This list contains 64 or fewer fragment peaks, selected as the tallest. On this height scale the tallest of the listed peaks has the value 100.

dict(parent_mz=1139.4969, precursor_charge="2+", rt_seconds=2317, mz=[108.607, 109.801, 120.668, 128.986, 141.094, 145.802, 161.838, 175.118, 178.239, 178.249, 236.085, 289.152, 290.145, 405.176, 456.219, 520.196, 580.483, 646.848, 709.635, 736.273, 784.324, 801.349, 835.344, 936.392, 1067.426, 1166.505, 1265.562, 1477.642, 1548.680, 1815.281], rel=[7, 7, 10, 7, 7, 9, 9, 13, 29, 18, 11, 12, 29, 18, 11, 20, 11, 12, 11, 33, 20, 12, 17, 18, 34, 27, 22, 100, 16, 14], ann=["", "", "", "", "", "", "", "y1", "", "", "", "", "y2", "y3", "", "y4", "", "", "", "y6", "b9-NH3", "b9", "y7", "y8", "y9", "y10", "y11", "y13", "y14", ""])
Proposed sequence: AANSGNTNAPDVVMTVTDDDDR
How sure: very strong, 99%
Mods: none
Matched intensity: 67%
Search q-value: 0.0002
Neutral mass: 2276.979 Da

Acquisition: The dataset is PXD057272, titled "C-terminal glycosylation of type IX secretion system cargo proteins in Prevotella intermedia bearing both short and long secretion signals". Derived from Prevotella intermedia ATCC 25611 = DSM 20706. Conditions of this sample: strain: ATCC 25611; medium: brain-heart infusion and tryptic soy broth with hemin, vitamin K and cysteine; time: 24 h growth. The digest was prepared with trypsin. Fragmentation was carried out by HCD, with Orbitrap Fusion Lumos as the instrument.